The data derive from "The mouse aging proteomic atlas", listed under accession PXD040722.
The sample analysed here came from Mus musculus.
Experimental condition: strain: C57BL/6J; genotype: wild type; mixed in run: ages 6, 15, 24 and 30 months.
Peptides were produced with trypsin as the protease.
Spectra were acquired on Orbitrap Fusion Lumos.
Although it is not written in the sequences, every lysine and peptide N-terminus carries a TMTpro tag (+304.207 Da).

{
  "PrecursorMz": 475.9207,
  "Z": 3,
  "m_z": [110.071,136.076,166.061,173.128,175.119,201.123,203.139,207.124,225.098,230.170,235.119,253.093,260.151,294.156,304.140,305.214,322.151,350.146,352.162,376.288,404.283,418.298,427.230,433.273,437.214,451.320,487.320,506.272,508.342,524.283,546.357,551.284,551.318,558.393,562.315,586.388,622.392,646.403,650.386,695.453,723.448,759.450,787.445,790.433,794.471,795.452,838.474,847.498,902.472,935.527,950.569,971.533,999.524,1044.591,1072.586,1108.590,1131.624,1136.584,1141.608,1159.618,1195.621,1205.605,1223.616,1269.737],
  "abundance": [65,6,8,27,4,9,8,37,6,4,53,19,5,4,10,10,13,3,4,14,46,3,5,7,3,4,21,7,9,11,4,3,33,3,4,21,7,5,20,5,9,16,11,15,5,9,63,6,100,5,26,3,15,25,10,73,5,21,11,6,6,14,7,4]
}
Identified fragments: 203.139 y2 +LA, 427.230 y4 +HS, 524.283 y5 +P, 404.283 b1 +V, 551.318 b2 +M(+15.99), 650.386 b3 +V, 787.445 b4 +H, 902.472 b5 +D, 999.524 b6 +P, 1136.584 b7 +H, 1223.616 b8 +S, 506.272 y5-H2O, 487.320 b2-CH4SO, 586.388 b3-CH4SO, 723.448 b4-CH4SO, 838.474 b5-CH4SO, 935.527 b6-CH4SO, 1072.586 b7-CH4SO, 1159.618 b8-CH4SO, 1205.605 b8-H2O, 376.288 a1, 622.392 a3, 759.450 a4, 971.533 a6, 1108.590 a7, 1195.621 a8, 304.140 int(PHS-H2O), 322.151 int(PHS), 350.146 int(HDP), 352.162 int(VHD), 110.071 H immonium, 305.214 intact tag
Rank 1: VM(+15.99)VHDPHSLA
Estimated probability: 99%
Modifications: oxidation on M2
Molecular formula: C56[13C]7H101N15[15N]2O18S
Explained intensity: 66%
Backbone bonds with an ion: 8 of 9
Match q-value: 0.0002
Residues whose order the peaks leave open: L9-A10